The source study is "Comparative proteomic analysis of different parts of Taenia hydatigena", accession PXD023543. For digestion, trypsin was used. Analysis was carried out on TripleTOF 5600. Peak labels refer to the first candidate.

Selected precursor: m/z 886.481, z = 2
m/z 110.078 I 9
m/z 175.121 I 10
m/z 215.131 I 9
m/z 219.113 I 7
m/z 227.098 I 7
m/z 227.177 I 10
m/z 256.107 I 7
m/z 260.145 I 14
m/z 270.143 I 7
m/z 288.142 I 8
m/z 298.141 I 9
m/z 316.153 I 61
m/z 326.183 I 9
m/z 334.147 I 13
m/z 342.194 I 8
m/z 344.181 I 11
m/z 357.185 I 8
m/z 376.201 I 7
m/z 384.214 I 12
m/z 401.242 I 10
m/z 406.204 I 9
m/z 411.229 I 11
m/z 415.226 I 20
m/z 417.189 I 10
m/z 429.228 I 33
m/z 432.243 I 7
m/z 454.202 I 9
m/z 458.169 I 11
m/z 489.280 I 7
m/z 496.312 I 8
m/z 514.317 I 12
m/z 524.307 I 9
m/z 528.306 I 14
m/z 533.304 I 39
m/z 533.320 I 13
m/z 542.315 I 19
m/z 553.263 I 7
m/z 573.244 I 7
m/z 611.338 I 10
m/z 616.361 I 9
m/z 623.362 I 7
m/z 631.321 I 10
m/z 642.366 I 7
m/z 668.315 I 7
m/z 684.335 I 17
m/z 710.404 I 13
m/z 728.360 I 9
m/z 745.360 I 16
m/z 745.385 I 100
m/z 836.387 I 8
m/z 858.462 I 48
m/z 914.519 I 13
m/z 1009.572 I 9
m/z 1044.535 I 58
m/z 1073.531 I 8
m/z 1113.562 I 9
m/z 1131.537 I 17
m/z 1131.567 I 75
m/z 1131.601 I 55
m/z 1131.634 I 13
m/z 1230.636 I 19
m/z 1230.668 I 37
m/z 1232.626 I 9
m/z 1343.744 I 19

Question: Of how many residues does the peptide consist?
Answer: The peptide is 16 residues long.

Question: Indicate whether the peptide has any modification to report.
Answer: The answer is no.

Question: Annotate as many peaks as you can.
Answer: y_1 +R 175.121, y_5 533.304, y_7 +PD 745.385, y_8 +I 858.462, y_9 +W 1044.535, y_10 +S 1131.567, y_11 +V 1230.636, y_12 +L 1343.744, b_3 +SDL 316.153, b_4 +L 429.228, b_5 +L 542.315, y_4-NH3 415.226, y_7-NH3 728.360, y_10-H2O 1113.562, b_3-H2O 298.141, b_4-H2O 411.229, b_5-H2O 524.307, b_6-H2O 623.362, b_7-H2O 710.404, b_9-H2O 1009.572, a_5 514.317

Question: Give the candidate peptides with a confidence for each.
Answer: SDLLLVSWIPDTASVR [99%]

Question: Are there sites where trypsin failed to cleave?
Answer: Count: 0.